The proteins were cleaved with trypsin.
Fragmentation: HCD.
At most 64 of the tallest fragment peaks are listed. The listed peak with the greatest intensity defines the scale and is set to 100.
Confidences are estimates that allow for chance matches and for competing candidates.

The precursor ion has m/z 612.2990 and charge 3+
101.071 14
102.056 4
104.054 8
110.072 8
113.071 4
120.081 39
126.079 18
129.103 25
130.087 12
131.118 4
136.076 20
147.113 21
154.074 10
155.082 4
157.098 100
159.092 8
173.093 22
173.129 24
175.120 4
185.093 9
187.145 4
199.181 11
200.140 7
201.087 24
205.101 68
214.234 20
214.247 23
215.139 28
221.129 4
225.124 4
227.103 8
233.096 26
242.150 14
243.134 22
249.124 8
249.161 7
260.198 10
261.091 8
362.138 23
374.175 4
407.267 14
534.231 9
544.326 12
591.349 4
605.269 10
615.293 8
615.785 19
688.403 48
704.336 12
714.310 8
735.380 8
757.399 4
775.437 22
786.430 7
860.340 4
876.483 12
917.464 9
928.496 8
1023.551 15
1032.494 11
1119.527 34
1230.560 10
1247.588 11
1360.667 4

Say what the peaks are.
101.071 -> immonium Q, 102.056 -> immonium E, 104.054 -> immonium M, 110.072 -> immonium H, 120.081 -> immonium F, 129.103 -> y1-H2O, 130.087 -> y1-NH3, 147.113 -> y1, 205.101 -> a2, 233.096 -> b2, 260.198 -> y2, 362.138 -> b3, 374.175 -> internal MEL, 407.267 -> y3, 544.326 -> y4, 615.293 -> y10-H2O++, 615.785 -> y10-NH3++, 786.430 -> y6, 917.464 -> y7, 1032.494 -> y8, 1119.527 -> y9, 1230.560 -> y10-NH3, 1247.588 -> y10, 1360.667 -> y11

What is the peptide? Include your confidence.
{"TMELLQSDMNQHFLK": "99%"}

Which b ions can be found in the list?
b2 and b3.

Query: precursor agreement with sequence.
The expected m/z is 612.2991, making the error -0.1 ppm.

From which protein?
EF-hand calcium-binding domain-containing protein 14 (EFCAB14, O75071, Homo sapiens), residues 222 to 236.

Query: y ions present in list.
y1, y2, y3, y4, y6, y7, y8, y9, y10 and y11.